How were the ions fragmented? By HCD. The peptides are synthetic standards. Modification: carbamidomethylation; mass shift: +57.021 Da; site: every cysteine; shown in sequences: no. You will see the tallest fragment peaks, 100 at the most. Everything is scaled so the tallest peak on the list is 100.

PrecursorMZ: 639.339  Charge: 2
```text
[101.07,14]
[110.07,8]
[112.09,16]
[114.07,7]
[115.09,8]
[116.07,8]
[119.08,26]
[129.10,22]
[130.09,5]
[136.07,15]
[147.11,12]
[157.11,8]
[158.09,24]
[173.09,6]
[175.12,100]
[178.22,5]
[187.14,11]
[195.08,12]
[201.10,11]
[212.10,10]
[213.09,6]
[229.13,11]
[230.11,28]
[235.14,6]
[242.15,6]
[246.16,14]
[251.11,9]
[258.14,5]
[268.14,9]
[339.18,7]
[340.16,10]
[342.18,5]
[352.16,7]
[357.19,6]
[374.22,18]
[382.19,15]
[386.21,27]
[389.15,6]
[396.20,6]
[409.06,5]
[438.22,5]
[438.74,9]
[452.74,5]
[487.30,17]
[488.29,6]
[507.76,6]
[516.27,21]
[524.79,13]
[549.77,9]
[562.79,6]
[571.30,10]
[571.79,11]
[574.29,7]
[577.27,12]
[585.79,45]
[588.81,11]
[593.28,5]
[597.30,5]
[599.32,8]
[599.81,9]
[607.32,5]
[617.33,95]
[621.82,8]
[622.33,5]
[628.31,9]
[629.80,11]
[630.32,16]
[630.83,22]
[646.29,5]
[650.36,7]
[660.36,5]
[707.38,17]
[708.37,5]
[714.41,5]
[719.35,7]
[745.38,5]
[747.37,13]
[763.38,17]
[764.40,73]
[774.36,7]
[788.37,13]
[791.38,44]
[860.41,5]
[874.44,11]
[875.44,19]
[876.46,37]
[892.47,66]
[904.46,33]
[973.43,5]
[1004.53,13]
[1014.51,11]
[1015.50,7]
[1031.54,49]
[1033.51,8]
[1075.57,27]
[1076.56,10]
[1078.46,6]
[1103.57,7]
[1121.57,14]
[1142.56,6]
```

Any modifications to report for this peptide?
No, there is none to report.

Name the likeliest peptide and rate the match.
* TQRQGGYLQAR (prob. 0.99)

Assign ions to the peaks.
101.07 is imm. Q, 112.09 is imm. R-NH3, 136.07 is imm. Y, 157.11 is y1-H2O, 158.09 is y1-NH3, 175.12 is y1, 212.10 is b2-H2O, 213.09 is b2-NH3, 229.13 is y2-NH3, 230.11 is b2, 242.15 is int LQ, 246.16 is y2, 357.19 is y3-NH3, 374.22 is y3, 386.21 is b3, 396.20 is b7(2+), 438.22 is y8-NH3(2+), 452.74 is b8(2+), 487.30 is y4, 507.76 is b9-H2O(2+), 516.27 is y9-NH3(2+), 524.79 is y9(2+), 571.30 is b5, 588.81 is y10(2+), 628.31 is b6, 630.83 is prec-NH3(2+), 650.36 is y5, 707.38 is y6, 747.37 is y7-NH3, 763.38 is a7, 764.40 is y7, 774.36 is b7-NH3, 791.38 is b7, 875.44 is y8-NH3, 892.47 is y8, 904.46 is b8, 1014.51 is b9-H2O, 1015.50 is b9-NH3, 1031.54 is y9-NH3, 1075.57 is a10, 1103.57 is b10